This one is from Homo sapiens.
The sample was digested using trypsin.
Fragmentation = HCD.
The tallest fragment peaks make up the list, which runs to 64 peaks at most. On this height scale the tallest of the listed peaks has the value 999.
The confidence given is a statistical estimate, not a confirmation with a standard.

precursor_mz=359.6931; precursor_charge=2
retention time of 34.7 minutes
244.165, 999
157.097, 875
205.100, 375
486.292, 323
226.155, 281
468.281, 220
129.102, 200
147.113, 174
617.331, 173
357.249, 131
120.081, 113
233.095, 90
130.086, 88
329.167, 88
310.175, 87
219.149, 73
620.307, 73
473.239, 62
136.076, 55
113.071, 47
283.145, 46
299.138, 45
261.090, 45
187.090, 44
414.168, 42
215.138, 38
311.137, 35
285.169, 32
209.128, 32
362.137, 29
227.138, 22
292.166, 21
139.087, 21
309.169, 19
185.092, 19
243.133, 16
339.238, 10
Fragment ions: 147.113: y1+ +K; 244.165: y2+ +P; 357.249: y3+ +L; 486.292: y4+ +E; 617.331: y5+ +M; 309.169: y5++; 233.095: b2+ +TM; 362.137: b3+ +E; 129.102: y1-H2O+; 130.086: y1-NH3+; 226.155: y2-H2O+; 227.138: y2-NH3+; 339.238: y3-H2O+; 468.281: y4-H2O+; 205.100: a2+; 215.138: EL-CO internal; 243.133: EL internal; 261.090: ME internal
Peptide candidates:
* TMELPK [leaning]
* TMEIPK [doubtful]
Precursor neutral mass: 717.372 Da